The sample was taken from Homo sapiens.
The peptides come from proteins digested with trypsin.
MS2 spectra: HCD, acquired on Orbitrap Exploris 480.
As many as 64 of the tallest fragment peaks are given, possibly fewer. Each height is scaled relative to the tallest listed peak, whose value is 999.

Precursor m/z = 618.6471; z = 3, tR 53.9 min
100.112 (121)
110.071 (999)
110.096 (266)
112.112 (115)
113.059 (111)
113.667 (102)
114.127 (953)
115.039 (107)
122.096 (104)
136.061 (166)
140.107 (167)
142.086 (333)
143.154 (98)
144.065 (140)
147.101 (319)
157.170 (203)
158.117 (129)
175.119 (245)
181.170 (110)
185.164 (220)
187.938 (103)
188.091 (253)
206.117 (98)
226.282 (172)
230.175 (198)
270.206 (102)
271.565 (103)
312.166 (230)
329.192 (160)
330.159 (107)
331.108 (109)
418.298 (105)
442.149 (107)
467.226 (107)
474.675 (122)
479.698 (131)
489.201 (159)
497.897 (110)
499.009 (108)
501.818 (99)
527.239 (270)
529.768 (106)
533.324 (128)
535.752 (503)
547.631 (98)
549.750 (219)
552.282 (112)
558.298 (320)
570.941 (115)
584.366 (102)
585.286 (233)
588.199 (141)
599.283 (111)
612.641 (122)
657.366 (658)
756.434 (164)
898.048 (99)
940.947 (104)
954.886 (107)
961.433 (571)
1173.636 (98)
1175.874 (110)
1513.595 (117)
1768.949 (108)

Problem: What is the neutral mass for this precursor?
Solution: 1852.919 Da, calculated as (m/z − 1.00728) × 3.

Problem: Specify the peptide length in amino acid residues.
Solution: 14 residues long.

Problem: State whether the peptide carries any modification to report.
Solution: Yes, list a TMTpro tag on the N-terminus and phosphorylation on Y3.

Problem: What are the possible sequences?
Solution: (+304.21)-LDY(+79.97)GQHVVAGTPGR (confidence 0.99)

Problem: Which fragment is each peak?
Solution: 110.071: imm(H), 657.366: y7, 961.433: b5, 558.298: y6, 175.119: y1, 312.166: y3-NH3, 549.750: b6²⁺, 756.434: y8, 329.192: y3, 533.324: b2, 612.641: parent-H2O³⁺, 599.283: b7²⁺, 418.298: b1